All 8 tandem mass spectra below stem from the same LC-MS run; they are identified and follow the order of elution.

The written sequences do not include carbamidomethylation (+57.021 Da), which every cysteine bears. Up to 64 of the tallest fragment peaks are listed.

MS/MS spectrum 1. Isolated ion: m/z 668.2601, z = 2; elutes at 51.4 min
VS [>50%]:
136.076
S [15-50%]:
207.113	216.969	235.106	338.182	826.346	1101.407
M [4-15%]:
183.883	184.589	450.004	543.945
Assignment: YADCTEEEYR
How sure: fairly high
Molecular formula: C55H78N14O23S
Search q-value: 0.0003
Peak identities:
  338.182 y2+
  826.346 y6+
  1101.407 y8+
  235.106 b2+
  207.113 a2+
  136.076 imm(Y)

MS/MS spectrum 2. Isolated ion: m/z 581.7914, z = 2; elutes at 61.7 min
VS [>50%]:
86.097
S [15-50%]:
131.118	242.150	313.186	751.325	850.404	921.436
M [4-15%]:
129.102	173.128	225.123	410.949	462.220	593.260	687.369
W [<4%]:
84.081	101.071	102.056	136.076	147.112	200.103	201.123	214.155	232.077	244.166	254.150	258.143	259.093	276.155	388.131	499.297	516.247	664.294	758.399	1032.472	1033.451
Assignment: IQAVSAMGEEK
How sure: high
Molecular formula: C48H83N13O18S
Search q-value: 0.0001
Peak identities:
  147.112 y1+
  276.155 y2+
  462.220 y4+
  593.260 y5+
  664.294 y6+
  751.325 y7+
  850.404 y8+
  921.436 y9+
  242.150 b2+
  313.186 b3+
  499.297 b5+
  758.399 b8+
  129.102 y1-H2O+
  258.143 y2-H2O+
  1032.472 y10-NH3+
  516.247 y10-H2O++
  225.123 b2-NH3+
  214.155 a2+
  200.103 int QA
  259.093 int EE
  84.081 imm(K-NH3)
  86.097 imm(L/I)
  101.071 imm(Q)
  102.056 imm(E)

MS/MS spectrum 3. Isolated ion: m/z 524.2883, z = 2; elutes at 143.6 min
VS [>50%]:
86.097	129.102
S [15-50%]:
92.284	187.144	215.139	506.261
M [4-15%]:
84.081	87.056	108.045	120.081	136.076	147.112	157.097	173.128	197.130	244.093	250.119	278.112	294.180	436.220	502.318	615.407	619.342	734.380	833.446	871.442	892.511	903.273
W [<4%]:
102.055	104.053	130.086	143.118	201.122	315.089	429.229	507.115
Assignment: ITVDLPDFK
How sure: high
Molecular formula: C49H78N10O15
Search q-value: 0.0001
Peak identities:
  147.112 y1+
  294.180 y2+
  506.261 y4+
  619.342 y5+
  734.380 y6+
  833.446 y7+
  215.139 b2+
  429.229 b4+
  129.102 y1-H2O+
  130.086 y1-NH3+
  197.130 b2-H2O+
  187.144 a2+
  173.128 int TV-CO
  201.122 int TV
  84.081 imm(K-NH3)
  86.097 imm(L/I)
  120.081 imm(F)

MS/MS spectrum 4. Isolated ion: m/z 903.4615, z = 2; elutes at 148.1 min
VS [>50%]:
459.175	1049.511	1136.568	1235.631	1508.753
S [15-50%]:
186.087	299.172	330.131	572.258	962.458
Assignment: QGLPFTLSPEYQAAQR
How sure: fairly high
Molecular formula: C81H124N22O25
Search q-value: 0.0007
Peak identities:
  962.458 y8+
  1049.511 y9+
  186.087 b2+
  299.172 b3+

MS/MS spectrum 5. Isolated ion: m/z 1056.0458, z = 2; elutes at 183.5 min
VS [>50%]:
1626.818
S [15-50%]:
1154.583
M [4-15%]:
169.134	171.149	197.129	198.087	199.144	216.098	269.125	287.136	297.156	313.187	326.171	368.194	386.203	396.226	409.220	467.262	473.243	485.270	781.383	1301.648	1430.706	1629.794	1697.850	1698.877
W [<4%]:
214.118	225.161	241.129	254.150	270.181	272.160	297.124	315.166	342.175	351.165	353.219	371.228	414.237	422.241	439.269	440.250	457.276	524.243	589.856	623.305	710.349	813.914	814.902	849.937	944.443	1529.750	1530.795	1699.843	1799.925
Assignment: VVNTAPVEFPLYASVDAYR
How sure: high
Molecular formula: C98H147N23O29
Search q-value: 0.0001
Peak identities:
  409.220 y3+
  524.243 y4+
  623.305 y5+
  710.349 y6+
  781.383 y7+
  944.443 y8+
  1154.583 y10+
  1301.648 y11+
  1430.706 y12+
  1529.750 y13+
  1626.818 y14+
  813.914 y14++
  1697.850 y15+
  199.144 b2+
  313.187 b3+
  414.237 b4+
  485.270 b5+
  396.226 b4-H2O+
  467.262 b5-H2O+
  171.149 a2+
  457.276 a5+
  169.134 int PV-CO
  197.129 int PV
  198.087 int NT-H2O
  214.118 int VN
  216.098 int NT
  269.125 int NTA-H2O
  287.136 int NTA
  297.156 int VNT-H2O
  315.166 int VNT
  326.171 int PVE
  386.203 int VNTA

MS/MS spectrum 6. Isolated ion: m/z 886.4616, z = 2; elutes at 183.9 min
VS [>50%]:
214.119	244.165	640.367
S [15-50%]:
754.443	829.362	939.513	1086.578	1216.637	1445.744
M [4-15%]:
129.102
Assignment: VNLTEEFGELPDALPK
How sure: fairly high
Molecular formula: C80H126N18O27
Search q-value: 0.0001
Peak identities:
  244.165 y2+
  640.367 y6+
  939.513 y9+
  1086.578 y10+
  214.119 b2+
  129.102 y1-H2O+

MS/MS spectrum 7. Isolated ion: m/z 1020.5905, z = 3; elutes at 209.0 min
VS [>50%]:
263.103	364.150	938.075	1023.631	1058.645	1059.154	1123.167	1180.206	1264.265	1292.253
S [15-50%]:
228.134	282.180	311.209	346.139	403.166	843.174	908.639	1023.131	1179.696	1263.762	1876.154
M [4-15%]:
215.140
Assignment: FDTIGPALEAGLPATVVVDRPVIQQILVK
How sure: fairly high
Molecular formula: C141H235N35O40
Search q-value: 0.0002
Peak identities:
  938.075 y17++
  1023.131 y19++
  1058.645 y20++
  1123.167 y21++
  1263.762 y24++
  1292.253 y25++
  263.103 b2+
  364.150 b3+
  346.139 b3-H2O+
  215.140 int TI
  282.180 int PAL
  1059.154 y20++ M+1

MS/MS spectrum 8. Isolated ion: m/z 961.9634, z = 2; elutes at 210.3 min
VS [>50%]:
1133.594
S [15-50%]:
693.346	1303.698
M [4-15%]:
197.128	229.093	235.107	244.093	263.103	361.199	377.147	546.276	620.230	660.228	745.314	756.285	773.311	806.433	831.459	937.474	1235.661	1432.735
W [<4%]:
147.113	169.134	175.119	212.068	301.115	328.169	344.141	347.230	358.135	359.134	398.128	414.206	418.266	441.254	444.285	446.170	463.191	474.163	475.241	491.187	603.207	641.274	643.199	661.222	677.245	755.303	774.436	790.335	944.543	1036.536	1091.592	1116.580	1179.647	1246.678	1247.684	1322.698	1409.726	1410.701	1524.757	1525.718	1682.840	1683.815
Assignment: DFNNEGLPVMIFANWR
How sure: high
Molecular formula: C88H127N23O24S
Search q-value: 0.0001
Peak identities:
  175.119 y1+
  361.199 y2+
  475.241 y3+
  546.276 y4+
  693.346 y5+
  806.433 y6+
  937.474 y7+
  1036.536 y8+
  1133.594 y9+
  1246.678 y10+
  1303.698 y11+
  1432.735 y12+
  263.103 b2+
  377.147 b3+
  491.187 b4+
  620.230 b5+
  677.245 b6+
  790.335 b7+
  359.134 b3-H2O+
  474.163 b4-NH3+
  603.207 b5-NH3+
  660.228 b6-NH3+
  773.311 b7-NH3+
  235.107 a2+
  463.191 a4+
  169.134 int PV-CO
  197.128 int PV
  229.093 int NN
  244.093 int NE
  301.115 int NEG
  328.169 int PVM
  358.135 int NNE
  441.254 int LPVM
  1247.684 y10+ M+1

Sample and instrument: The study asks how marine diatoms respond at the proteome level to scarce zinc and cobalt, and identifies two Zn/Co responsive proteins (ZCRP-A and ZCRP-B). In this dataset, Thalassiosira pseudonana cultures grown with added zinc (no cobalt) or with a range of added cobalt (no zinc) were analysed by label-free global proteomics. Proteolysis was carried out with trypsin. Mass spectrometer: Q Exactive.